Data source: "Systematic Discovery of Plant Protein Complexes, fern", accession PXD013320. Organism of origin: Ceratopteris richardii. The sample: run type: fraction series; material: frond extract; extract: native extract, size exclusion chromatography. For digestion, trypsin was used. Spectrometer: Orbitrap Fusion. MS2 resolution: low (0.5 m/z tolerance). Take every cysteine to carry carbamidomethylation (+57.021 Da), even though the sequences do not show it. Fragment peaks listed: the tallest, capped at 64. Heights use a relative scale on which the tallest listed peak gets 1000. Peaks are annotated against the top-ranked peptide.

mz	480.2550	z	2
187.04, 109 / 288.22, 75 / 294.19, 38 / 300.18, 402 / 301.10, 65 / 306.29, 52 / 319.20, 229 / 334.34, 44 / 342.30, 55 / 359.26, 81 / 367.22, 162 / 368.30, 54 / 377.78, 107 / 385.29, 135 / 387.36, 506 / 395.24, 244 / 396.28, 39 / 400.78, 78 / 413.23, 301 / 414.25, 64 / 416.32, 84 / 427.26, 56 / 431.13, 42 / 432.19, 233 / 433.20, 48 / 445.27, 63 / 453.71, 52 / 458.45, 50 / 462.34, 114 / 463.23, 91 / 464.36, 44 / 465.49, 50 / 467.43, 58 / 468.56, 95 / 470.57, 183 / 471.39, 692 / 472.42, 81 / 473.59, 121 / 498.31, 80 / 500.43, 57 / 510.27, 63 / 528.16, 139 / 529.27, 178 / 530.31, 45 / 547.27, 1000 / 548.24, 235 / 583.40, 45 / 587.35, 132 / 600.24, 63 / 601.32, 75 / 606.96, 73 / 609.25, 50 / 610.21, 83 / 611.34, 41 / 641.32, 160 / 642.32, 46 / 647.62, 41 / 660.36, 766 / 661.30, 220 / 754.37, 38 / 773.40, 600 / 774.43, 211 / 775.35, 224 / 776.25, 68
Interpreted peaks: 319.20: y3 +N[Deamidated]GK | 432.19: y4 +I | 547.27: y5 +D | 660.36: y6 +L | 773.40: y7 +L | 387.36: y7++ | 187.04: b2 +AD | 300.18: b3 +L | 413.23: b4 +L | 528.16: b5 +D | 641.32: b6 +I | 529.27: y5-H2O | 395.24: b4-H2O | 510.27: b5-H2O | 471.39: parent-H2O++ | 396.28: b4-H2O isotope | 433.20: y4 isotope | 548.24: y5 isotope | 661.30: y6 isotope | 774.43: y7 isotope
Match: ADLLDIN[Deamidated]GK (confidence 95%)
Mods: deamidation on N7
Molecular formula: C41H70N10O16
Source protein: malate dehydrogenase (NADP(+)) (KP509_19G013200, A0A8T2SM15)
Location: 210-218
Species: Ceratopteris richardii
Observed mass: 958.495 Da
Residues the ladder does not order: A1-D2, N7-K9